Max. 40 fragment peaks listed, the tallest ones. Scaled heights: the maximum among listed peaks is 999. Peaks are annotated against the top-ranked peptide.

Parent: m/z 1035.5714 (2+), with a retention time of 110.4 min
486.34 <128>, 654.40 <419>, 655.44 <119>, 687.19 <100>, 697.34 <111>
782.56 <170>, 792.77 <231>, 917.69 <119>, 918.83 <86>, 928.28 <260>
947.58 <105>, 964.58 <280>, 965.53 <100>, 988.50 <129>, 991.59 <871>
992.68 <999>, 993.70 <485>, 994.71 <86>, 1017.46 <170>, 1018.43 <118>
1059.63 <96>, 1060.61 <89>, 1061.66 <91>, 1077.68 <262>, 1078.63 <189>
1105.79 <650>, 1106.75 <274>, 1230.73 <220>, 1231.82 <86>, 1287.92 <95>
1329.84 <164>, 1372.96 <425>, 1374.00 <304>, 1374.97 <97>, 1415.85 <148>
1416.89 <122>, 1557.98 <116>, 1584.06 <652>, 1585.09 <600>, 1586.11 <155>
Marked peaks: 992.68 (y9), 1105.79 (y10), 993.70 (y9 iso1), 1372.96 (y13), 654.40 (y6), 1374.00 (y13 iso1), 1106.75 (y10 iso1), 782.56 (y7), 486.34 (b5 or y4), 1416.89 (b14), 655.44 (y6 iso1), 947.58 (b10-H2O), 687.19 (y13^2), 1061.66 (b11-NH3)
Top candidate: AGQTQPN(deam)PGILPIQPALTPR (confidence 0.40); else AGQTQPNPGILPIQPALTPR via the M+1 peak (confidence 0.20); else AGQTQ(deam)PNPGILPIQPALTPR (confidence 0.10); else AGQ(deam)TQPNPGILPIQPALTPR (confidence 0.10)
Source protein: AP2-associated protein kinase 1 (AAK1, Q2M2I8) | Location: 372-391 | Protein's organism: Homo sapiens

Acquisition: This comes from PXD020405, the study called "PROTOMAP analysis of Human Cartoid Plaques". Taxon: Homo sapiens. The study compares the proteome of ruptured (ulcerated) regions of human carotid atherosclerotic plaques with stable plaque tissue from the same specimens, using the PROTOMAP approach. Sample conditions: material: carotid atherosclerotic plaque tissue; clinical group: carotid atherosclerosis; method: SDS-PAGE in-gel tryptic digest, label-free LC-MS/MS; fraction: gel band 4. Digested with trypsin. Fragmentation = CID. Fragments were measured at unit resolution, so match them within 0.5 m/z.